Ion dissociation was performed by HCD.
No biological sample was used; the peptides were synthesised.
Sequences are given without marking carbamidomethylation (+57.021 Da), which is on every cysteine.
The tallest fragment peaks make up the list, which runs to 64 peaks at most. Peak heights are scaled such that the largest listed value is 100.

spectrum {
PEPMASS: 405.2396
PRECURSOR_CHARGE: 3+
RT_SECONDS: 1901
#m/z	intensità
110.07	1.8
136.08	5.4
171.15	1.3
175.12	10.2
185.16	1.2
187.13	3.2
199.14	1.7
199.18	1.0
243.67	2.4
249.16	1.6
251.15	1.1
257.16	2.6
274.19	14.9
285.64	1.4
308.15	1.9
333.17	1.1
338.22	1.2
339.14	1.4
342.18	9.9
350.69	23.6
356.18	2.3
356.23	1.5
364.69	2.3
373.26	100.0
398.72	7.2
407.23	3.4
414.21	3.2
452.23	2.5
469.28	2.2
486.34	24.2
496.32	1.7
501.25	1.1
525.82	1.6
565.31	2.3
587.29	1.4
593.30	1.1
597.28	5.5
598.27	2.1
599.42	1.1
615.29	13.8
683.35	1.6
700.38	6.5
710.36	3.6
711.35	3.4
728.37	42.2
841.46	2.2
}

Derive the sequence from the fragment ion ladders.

Neutral precursor mass: 1212.697 Da, from m/z 405.2396 at charge 3+.

y ions: C-terminus first, starting mass water plus a proton (19.018):
y1 175.12: +156.10 = R
y2 274.19: +99.07 = V
y3 373.26: +99.07 = V
y4 486.34: +113.08 = L/I
y5 599.42: +113.08 = L/I
Taking the last y ion from MH+ leaves 614.28 = a gap of unknown composition

b fragments, read from the N-terminus, starting with one proton (1.007):
b 414.21: +413.20 = a gap of unknown composition
b 501.25: +87.04 = S
b 615.29: +114.04 = N
b 728.37: +113.08 = L/I
b 841.46: +113.09 = L/I
Last b ion to whole peptide (MH+, less water): 354.23 = a gap of unknown composition

So far the sequence reads <gap 413.20>SNLLVVR, with masses in place of the unread parts. L stands for leucine or isoleucine, which have the same mass.

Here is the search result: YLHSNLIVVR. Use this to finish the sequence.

- YLH: calculated 413.206, observed 413.20
The peptide's calculated mass is 1212.698 Da.

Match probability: 0.99
Fragment assignments: y3 at 373.26, b6 at 728.37, y4 at 486.34, y2 at 274.19, b5 at 615.29, y1 at 175.12, a6 at 700.38, b5-H2O at 597.28, immonium Y at 136.08, b6-H2O at 710.36, b6-NH3 at 711.35, b3 at 414.21, y3++ at 187.13, y2-NH3 at 257.16, int LHSN at 452.23, y4++ at 243.67, b6++ at 364.69, b6-NH3++ at 356.18, b7 at 841.46, y8++ at 469.28, b5++ at 308.15, immonium H at 110.07, int VV at 199.14, y9++ at 525.82, a2 at 249.16, y3-NH3 at 356.23, int HSN at 339.14, a5 at 587.29, int VV-CO at 171.15, y5 at 599.42, int LH at 251.15, b4 at 501.25